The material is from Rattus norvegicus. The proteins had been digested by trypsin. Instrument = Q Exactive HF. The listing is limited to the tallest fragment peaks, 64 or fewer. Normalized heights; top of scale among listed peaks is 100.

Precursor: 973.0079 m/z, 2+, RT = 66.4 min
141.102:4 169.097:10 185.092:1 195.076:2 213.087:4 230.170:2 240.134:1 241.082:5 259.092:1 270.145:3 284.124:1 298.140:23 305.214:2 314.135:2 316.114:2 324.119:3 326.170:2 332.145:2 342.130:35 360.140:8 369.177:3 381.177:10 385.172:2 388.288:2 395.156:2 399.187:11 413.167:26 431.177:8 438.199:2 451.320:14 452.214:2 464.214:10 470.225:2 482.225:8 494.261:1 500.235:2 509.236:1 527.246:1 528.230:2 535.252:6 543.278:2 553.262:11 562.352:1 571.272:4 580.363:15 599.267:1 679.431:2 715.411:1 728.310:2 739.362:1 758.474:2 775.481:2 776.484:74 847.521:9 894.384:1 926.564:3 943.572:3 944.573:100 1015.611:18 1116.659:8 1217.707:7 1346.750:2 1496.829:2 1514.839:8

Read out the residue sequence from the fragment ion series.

Precursor at m/z 973.0079 and 2+, hence neutral mass 1944.001 Da.

y series, read from the C-terminus, beginning at water plus a proton (19.018):
y1 451.320: +432.302 = K(+304.21)
y2 580.363: +129.043 = E
y3 679.431: +99.068 = V
y4 776.484: +97.053 = P
y5 847.521: +71.037 = A
y6 944.573: +97.052 = P
y7 1015.611: +71.038 = A
y8 1116.659: +101.048 = T
y9 1217.707: +101.048 = T
y10 1346.750: +129.043 = E
y12 1514.839: +168.089 = tentatively A + P, order unknown
End of the y ladder to MH+: 430.17 = an unassigned stretch

Take a proton (1.007) as the start and read the b series from the N-terminus:
b2 259.092: +258.085 = a gap consistent with E + E
b3 360.140: +101.048 = T
b4 431.177: +71.037 = A
b5 528.230: +97.053 = P
b6 599.267: +71.037 = A
b7 728.310: +129.043 = E

Result: <258.085>TAPAETTAPAPVEK[TMTpro], incomplete where a mass is shown.

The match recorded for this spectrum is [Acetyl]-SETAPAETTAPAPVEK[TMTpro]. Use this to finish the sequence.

[Acetyl]-SE accounts for the 258.085 gap (calc. 258.085).
The peptide's calculated mass is 1944.001 Da.

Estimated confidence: secure
Explained peaks:
mz,ion
451.32,y1
580.36,y2
679.43,y3
776.48,y4
847.52,y5
944.57,y6
1015.61,y7
1116.66,y8
1217.71,y9
1346.75,y10
1514.84,y12
259.09,b2
360.14,b3
431.18,b4
528.23,b5
599.27,b6
728.31,b7
562.35,y2-H2O
758.47,y4-H2O
926.56,y6-H2O
1496.83,y12-H2O
241.08,b2-H2O
342.13,b3-H2O
413.17,b4-H2O
332.15,a3
500.24,a5
571.27,a6
141.10,AP-CO internal
169.10,AP internal
240.13,APA internal
270.15,TAP internal
298.14,PAE internal
326.17,PVE internal
369.18,APAE internal
399.19,ETAP internal
494.26,PAPVE internal
305.21,tag ion